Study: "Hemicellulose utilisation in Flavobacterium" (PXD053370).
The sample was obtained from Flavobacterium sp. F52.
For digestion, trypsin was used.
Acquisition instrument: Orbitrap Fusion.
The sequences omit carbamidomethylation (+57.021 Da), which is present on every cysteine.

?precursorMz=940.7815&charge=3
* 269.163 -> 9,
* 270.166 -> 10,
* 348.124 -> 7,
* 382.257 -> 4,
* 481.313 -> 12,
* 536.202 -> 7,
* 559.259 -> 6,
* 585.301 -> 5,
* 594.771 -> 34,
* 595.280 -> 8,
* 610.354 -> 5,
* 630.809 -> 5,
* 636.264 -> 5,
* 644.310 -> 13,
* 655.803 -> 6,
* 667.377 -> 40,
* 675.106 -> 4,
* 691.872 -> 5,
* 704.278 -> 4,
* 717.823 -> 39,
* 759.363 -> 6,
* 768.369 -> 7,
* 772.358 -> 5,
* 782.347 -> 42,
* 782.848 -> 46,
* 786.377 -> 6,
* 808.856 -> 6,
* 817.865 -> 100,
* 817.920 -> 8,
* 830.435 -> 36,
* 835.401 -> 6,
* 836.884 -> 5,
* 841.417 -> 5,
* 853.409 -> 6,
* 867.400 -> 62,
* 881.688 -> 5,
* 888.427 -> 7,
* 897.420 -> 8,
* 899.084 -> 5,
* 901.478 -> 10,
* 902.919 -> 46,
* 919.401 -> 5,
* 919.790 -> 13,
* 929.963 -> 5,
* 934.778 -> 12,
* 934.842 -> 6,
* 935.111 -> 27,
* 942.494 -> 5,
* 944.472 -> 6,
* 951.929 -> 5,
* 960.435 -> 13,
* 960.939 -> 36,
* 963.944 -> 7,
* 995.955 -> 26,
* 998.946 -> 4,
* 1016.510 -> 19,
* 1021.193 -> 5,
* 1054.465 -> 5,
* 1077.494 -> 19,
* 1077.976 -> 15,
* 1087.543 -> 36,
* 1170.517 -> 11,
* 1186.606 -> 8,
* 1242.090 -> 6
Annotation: 269.163 [y2], 348.124 [internal-MSE], 481.313 [y4], 559.259 [b10^2], 594.771 [b11^2], 610.354 [y5], 644.310 [b12^2], 667.377 [y6], 717.823 [b13^2], 782.347 [b14^2], 782.848 [b14^2 M+1], 808.856 [b15-H2O^2], 817.865 [b15^2], 830.435 [y7], 867.400 [b16^2], 901.478 [y8], 902.919 [b17^2], 934.778 [prec-H2O^3], 935.111 [prec-NH3^3], 960.435 [b18^2], 995.955 [b19^2], 1016.510 [y9], 1077.494 [b20^2], 1087.543 [y10], 1170.517 [b22^2], 1186.606 [y11], 1242.090 [y23^2]
Suggested sequence: SIHPHPTMSEAVM[Oxidation]EAVADAYGEVIHL (confident, 99%)
Mods: oxidation on M13
Formula: C123H190N32O40S2
Calculated mass: 2819.3259 Da
Bond coverage: 15 of 25
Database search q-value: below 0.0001
Stretches of unproven order: S1-H3, P4-E10, V23-I24, H25-L26